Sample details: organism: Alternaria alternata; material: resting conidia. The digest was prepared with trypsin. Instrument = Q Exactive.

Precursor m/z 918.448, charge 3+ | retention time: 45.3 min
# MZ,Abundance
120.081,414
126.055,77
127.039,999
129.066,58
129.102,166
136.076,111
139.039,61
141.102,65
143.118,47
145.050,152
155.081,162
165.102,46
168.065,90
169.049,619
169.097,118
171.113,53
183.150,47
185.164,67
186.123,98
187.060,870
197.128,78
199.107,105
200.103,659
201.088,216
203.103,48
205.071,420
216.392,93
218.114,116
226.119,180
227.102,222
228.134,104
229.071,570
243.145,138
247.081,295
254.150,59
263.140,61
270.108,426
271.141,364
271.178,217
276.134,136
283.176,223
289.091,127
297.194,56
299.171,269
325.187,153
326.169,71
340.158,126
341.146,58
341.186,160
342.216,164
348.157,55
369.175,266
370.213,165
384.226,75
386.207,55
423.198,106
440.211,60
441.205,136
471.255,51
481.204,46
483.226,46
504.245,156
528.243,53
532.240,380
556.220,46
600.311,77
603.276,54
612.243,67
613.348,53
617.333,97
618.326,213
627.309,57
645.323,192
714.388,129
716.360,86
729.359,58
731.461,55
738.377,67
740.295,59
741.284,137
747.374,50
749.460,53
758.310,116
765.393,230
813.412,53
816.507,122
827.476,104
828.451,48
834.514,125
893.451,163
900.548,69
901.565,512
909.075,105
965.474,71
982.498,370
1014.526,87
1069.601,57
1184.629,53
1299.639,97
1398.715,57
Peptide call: AGAVAPGDVYIPAGNTGMEPGKTSFFQA (prob. 0.90)
Modified residues: none; Matched intensity: 19%; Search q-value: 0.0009; Peptide ends: one end was not made by the enzyme; Stretches of unproven order: A1-G2, P6-V9, Y10-I11, P12-E19, P20-F26, Q27-A28
Peak identities: 120.081 [imm. F], 129.066 [b2], 136.076 [imm. Y], 200.103 [b3], 201.088 [y2-NH3], 218.114 [y2], 271.178 [a4], 299.171 [b4], 342.216 [a5], 348.157 [y3-NH3], 370.213 [b5], 738.377 [b9], 965.474 [y9-NH3], 982.498 [y9], 1014.526 [b11]